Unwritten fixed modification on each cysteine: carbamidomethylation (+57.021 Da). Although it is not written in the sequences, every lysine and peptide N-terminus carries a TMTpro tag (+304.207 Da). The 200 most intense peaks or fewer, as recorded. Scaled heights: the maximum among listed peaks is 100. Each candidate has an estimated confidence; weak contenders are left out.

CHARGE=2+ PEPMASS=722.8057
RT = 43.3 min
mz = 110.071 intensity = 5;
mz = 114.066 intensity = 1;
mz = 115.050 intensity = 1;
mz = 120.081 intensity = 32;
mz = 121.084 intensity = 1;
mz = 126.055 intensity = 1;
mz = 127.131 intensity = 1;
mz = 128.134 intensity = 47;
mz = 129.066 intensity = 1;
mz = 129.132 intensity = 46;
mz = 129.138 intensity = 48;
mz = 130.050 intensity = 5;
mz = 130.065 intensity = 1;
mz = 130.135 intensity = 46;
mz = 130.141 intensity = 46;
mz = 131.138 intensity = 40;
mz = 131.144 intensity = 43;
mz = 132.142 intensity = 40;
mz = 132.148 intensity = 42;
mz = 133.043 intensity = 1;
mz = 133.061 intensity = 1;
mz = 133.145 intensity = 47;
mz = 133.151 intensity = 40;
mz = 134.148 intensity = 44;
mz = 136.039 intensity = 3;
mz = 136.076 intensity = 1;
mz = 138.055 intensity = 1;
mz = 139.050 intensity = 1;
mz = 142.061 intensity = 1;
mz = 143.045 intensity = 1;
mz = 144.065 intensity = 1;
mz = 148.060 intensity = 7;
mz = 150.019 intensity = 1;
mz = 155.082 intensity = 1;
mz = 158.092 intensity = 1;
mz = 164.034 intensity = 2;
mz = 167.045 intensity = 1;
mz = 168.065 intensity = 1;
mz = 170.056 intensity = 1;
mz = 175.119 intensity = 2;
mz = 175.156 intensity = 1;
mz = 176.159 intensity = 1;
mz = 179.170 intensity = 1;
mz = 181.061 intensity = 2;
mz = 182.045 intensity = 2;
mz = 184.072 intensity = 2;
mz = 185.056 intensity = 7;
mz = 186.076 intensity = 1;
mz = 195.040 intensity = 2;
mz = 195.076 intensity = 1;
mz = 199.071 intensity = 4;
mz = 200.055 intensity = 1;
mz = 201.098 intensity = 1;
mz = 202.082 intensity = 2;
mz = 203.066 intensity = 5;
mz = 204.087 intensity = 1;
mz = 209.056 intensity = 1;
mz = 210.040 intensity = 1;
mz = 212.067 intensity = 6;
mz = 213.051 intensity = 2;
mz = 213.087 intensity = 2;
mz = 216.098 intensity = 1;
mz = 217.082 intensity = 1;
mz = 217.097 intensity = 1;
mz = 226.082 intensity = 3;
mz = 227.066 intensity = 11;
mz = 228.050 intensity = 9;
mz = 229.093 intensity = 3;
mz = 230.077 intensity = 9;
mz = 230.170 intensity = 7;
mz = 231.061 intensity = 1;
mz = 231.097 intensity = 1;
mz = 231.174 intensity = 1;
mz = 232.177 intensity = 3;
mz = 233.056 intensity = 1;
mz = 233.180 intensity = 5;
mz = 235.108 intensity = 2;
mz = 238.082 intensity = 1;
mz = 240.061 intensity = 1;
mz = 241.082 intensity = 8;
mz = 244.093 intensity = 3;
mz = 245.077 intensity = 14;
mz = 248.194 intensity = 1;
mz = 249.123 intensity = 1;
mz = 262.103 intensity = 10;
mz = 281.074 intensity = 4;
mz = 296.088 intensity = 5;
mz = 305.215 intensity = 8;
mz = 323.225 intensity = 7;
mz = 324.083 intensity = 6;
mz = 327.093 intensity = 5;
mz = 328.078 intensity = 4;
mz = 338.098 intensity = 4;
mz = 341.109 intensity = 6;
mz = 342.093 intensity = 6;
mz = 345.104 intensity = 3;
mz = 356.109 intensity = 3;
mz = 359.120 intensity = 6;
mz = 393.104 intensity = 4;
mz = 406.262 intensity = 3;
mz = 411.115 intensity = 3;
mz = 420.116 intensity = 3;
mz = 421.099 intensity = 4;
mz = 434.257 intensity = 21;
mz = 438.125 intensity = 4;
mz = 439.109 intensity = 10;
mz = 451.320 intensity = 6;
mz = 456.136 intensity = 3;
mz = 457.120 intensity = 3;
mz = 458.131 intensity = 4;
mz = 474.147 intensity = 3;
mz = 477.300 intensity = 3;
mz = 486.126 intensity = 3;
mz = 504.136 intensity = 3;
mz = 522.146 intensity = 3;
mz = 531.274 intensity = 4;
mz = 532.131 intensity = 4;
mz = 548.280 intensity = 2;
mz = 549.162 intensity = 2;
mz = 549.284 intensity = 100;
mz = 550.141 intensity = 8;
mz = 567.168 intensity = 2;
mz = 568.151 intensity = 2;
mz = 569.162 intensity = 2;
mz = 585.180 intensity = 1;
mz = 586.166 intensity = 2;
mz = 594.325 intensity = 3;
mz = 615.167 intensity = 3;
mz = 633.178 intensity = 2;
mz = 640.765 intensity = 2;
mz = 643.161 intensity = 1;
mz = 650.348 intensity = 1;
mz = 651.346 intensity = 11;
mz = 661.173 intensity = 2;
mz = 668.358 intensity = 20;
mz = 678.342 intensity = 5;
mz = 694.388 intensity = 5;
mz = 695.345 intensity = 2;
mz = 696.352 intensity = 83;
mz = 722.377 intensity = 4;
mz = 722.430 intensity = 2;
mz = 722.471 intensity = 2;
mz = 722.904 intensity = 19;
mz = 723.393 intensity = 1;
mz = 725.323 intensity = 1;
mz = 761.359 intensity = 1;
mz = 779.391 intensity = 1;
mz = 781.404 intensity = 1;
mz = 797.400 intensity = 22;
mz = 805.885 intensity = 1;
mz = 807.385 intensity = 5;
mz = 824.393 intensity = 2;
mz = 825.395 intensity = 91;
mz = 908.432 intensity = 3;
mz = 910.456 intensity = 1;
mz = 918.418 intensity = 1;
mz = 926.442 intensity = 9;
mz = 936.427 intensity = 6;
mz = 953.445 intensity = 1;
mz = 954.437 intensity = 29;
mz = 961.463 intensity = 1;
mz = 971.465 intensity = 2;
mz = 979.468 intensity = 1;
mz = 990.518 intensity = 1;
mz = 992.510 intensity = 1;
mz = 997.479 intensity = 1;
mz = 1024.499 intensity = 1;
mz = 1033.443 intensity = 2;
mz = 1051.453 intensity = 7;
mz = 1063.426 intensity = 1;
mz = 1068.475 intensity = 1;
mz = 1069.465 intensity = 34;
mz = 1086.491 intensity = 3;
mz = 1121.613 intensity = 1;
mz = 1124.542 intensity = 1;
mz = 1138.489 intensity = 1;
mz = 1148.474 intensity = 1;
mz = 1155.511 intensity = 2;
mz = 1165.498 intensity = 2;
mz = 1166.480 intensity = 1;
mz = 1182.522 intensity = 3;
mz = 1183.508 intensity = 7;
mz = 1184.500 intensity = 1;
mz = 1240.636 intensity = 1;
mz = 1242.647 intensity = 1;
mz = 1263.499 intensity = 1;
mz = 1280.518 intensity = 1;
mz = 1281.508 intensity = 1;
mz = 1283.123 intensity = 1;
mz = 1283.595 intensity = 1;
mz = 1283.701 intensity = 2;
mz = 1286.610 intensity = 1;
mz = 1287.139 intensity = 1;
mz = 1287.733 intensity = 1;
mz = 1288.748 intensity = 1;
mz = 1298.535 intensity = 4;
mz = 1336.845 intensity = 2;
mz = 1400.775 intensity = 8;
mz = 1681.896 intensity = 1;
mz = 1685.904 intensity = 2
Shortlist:
1. EDFEEDNNE: confident
Modified residues: only the fixed ones
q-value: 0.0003
Source protein: Ankyrin 2 (Ank2, A0A0G2KAS9)
Location: 4005-4013
Precursor neutral mass: 1443.597 Da
Marked peaks: imm F (120.081) | imm F isotope (121.084) | reporter (127.131) | reporter (128.134) | reporter (129.132) | reporter (129.138) | y1-H2O (130.050) | reporter (130.135) | reporter (130.141) | reporter (131.138) | reporter (131.144) | reporter (132.142) | reporter (132.148) | reporter (133.145) | reporter (133.151) | reporter (134.148) | y1 (148.060) | internal NN-CO (201.098) | internal DN-CO (202.082) | internal NN (229.093) | internal DN (230.077) | y2-H2O (244.093) | y2-NH3 (245.077) | y2 (262.103) | intact tag (305.215) | y3-NH3 (359.120) | a1 (406.262) | b1 (434.257) | y4-NH3 (474.147) | b2-H2O (531.274) | b2 (549.284) | a3 (668.358) | b3-H2O (678.342) | b3 (696.352) | a4 (797.400) | b4-H2O (807.385) | b4 (825.395) | a5 (926.442) | b5-H2O (936.427) | b5 (954.437) | b6-H2O (1051.453) | b6 (1069.465) | a7 (1155.511) | b7-H2O (1165.498) | b7-NH3 (1166.480) | b7 (1183.508) | b8-NH3 (1280.518)

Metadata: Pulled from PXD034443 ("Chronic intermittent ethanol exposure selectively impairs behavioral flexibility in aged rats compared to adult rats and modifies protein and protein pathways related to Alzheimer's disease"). Sample origin: Rattus norvegicus. Digestion of the proteins employed trypsin. Spectra from Q Exactive HF.